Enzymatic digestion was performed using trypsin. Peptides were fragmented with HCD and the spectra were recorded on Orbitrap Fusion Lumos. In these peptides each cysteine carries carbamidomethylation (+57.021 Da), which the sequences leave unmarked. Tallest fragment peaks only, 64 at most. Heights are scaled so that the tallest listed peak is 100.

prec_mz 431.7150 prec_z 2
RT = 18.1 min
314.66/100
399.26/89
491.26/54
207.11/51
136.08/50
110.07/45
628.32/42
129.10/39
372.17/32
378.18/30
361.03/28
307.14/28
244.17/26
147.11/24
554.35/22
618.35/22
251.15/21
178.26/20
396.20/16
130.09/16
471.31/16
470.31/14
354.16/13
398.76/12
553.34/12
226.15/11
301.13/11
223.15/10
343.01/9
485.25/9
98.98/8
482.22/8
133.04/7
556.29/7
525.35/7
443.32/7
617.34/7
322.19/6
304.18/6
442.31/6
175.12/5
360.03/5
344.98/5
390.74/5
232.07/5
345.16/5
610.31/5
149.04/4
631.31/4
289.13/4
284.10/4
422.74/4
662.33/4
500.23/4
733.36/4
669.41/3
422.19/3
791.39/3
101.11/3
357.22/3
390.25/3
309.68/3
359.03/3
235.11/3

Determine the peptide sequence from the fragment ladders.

The precursor has m/z 431.7150 and charge 2+, which gives a neutral mass of 861.415 Da.

y ions in order from the C-terminus, measured from water plus a proton (19.018):
y1 147.11: +128.09 = K
y2 307.14: +160.03 = C(+57.02)
y3 378.18: +71.04 = A
y4 491.26: +113.08 = L/I
y5 628.32: +137.06 = H
y6 791.39: +163.07 = Y
How far from the last y ion to MH+? 71.03 = A

With a proton (1.007) as the starting point, the b ladder from the N-terminus reads:
b2 235.11: +234.10 = a gap (could be A + Y, or F + S, or H + P, in either order)
b3 372.17: +137.06 = H
b4 485.25: +113.08 = L/I
b5 556.29: +71.04 = A
Step from the last b ion to MH+ less water: 288.12 = a gap (could be C(+57.02) + K, in either order)

It matches AYHLACK, which is 861.417 Da by calculation. Caveat: nothing in these steps tells L from I.

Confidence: very high
Fragment assignments:
y1 147.11
y2 307.14
y3 378.18
y4 491.26
y5 628.32
y5++ 314.66
y6 791.39
y6++ 396.20
b2 235.11
b3 372.17
b4 485.25
b5 556.29
y1-H2O 129.10
y1-NH3 130.09
y2-H2O 289.13
b3-H2O 354.16
a2 207.11
HL-CO internal 223.15
AC internal 232.07
HL internal 251.15
YH internal 301.13
HLA internal 322.19
LAC internal 345.16
HLAC internal 482.22
imm K 101.11
imm H 110.07
imm C(cam) 133.04
imm Y 136.08